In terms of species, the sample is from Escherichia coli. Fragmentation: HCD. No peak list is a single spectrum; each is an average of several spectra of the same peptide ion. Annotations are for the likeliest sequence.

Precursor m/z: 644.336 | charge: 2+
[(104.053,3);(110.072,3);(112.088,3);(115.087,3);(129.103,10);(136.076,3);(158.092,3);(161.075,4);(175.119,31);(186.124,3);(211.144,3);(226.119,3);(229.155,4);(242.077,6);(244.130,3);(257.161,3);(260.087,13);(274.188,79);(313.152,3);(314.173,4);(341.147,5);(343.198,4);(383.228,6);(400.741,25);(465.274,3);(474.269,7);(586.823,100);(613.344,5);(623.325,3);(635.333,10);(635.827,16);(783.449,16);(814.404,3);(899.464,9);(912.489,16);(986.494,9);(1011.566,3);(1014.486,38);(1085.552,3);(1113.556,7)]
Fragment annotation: {"586.823": "y11(2+)", "274.188": "y2", "1014.486": "b10", "175.119": "y1", "400.741": "y7(2+)", "783.449": "y7-NH3", "635.827": "parent-NH3(2+)", "912.489": "y8-NH3", "260.087": "b3", "635.333": "parent-H2O(2+)", "986.494": "a10", "474.269": "y4", "1113.556": "b11", "242.077": "b3-H2O", "341.147": "b4-H2O", "613.344": "y5-NH3", "112.088": "imm(R-NH3)", "244.130": "internal GSV", "257.161": "y2-NH3", "158.092": "y1-NH3", "226.119": "internal GSV-H2O", "1085.552": "a11", "814.404": "b8", "1011.566": "y9-NH3"}
Proposed peptide: DGSVEGLRAEVR
Estimated probability: 99%
Alternative assignments: none
Mods: none; Elemental formula: C52H90N18O20; Explained intensity: 86%; Bonds covered: 6 of 11; Protein: Trigger factor (tig, P0A850); Position in protein: 260-271; Taxon: Escherichia coli; Stretches of unproven order: G2-S3, V4-E5, G6-R8, A9-E10